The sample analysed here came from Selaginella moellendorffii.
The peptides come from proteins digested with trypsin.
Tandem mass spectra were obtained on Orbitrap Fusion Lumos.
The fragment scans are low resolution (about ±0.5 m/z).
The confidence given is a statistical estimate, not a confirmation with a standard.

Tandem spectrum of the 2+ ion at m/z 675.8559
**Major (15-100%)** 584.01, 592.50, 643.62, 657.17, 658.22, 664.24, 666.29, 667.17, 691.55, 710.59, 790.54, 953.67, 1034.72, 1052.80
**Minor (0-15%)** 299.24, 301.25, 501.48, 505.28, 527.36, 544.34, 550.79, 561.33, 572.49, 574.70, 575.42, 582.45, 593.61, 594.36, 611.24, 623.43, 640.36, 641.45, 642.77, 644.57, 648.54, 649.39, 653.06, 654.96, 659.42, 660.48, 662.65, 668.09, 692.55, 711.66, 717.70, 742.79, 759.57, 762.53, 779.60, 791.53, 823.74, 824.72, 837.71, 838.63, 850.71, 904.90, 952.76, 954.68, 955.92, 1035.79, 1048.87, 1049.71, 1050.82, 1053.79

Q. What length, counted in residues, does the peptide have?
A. It has 13 residues.

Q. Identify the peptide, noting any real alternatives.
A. QGIVYVVSSADGR - confident

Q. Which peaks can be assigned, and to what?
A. b3 (299.24), y5 (505.28), b5-NH3 (544.34), b5 (561.33), y6-NH3 (575.42), y6 (592.50), b6-NH3 (643.62), b6-NH3 isotope (644.57), precursor-H2O 2+ (667.17), y7 (691.55), y7 isotope (692.55), b7 (759.57), y8 (790.54), y8 isotope (791.53), y9 (953.67), y9 isotope (954.68), y10-H2O (1034.72), y10 (1052.80), y10 isotope (1053.79)